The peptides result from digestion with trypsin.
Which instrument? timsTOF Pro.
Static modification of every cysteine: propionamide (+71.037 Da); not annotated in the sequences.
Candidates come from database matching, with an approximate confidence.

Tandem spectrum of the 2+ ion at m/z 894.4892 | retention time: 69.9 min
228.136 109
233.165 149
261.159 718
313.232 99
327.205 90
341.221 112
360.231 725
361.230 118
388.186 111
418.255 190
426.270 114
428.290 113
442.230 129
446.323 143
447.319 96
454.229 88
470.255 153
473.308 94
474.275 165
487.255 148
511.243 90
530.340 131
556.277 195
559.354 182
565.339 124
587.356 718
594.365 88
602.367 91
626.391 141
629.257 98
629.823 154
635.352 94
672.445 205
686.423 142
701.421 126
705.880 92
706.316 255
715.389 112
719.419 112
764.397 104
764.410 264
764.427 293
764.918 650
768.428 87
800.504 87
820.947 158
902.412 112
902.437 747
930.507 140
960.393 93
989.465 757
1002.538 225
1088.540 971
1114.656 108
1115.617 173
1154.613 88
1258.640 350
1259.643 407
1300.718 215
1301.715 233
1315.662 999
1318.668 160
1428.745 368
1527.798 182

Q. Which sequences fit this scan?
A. FIVIGGIVSPVHDSYGK, probability 99%

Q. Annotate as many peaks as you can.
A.
- 1315.662: y13+
- 1088.540: y10+
- 989.465: y9+
- 902.437: y8+
- 360.231: b3+
- 261.159: b2+
- 587.356: b6+
- 1259.643: y12+ M+1
- 1428.745: y14+
- 1258.640: y12+
- 764.410: y15++
- 706.316: y6+
- 1527.798: y15+
- 820.947: y16++
- 629.823: y12++
- 233.165: a2+
- 530.340: b5+
- 341.221: int IGGI
- 228.136: int IGG
- 473.308: b4+
- 705.880: y14-H2O++
- 454.229: y4+

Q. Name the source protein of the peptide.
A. Nicotinamide/nicotinic acid mononucleotide adenylyltransferase 2 (NMNAT2, Q9BZQ4), residues 41 to 57.